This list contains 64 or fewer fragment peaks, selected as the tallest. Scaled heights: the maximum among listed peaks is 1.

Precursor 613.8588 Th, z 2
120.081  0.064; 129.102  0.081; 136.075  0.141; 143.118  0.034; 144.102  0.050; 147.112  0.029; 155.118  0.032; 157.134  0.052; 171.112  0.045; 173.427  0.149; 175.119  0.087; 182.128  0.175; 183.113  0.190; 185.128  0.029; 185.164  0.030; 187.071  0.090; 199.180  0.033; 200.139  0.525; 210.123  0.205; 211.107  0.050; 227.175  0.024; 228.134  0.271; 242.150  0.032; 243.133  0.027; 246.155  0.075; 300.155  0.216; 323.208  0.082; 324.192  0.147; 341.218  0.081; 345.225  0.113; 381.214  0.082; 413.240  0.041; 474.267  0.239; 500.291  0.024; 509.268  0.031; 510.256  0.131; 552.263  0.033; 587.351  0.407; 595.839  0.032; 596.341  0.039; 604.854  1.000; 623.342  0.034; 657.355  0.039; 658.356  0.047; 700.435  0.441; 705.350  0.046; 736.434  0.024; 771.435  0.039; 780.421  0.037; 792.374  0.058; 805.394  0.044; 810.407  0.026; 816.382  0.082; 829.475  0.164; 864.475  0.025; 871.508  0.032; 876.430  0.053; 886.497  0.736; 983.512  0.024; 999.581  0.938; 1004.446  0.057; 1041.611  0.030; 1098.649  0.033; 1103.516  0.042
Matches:
  QVLGELLEVAR | 99%
Elemental formula: C54H95N15O17
Calculated monoisotopic mass: 1225.7030 Da
Precursor mass error: +0.0 ppm
Intensity explained: 78%
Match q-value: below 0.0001
Order not fixed by the main ion series: none
What each peak is: 143.12 -> LG-CO internal; 171.11 -> LG internal; 175.12 -> y1+; 187.07 -> GE internal; 199.18 -> LL-CO internal; 200.14 -> a2+; 210.12 -> b2-H2O+; 211.11 -> b2-NH3+; 227.18 -> LL internal; 228.13 -> b2+; 243.13 -> EL internal; 246.16 -> y2+; 300.16 -> LGE internal; 323.21 -> b3-H2O+; 324.19 -> b3-NH3+; 341.22 -> b3+; 345.23 -> y3+; 381.21 -> b4-NH3+; 413.24 -> LGEL internal; 474.27 -> y4+; 500.29 -> y9++; 509.27 -> b5-H2O+; 510.26 -> b5-NH3+; 587.35 -> y5+; 604.85 -> prec-H2O++; 623.34 -> b6-NH3+; 700.44 -> y6+; 829.48 -> y7+; 864.48 -> b8-H2O+; 886.50 -> y8+; 999.58 -> y9+; 1098.65 -> y10+

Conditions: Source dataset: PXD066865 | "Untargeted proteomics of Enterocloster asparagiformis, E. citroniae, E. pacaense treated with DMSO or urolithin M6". For digestion, trypsin was used. Instrument of acquisition: Orbitrap Fusion.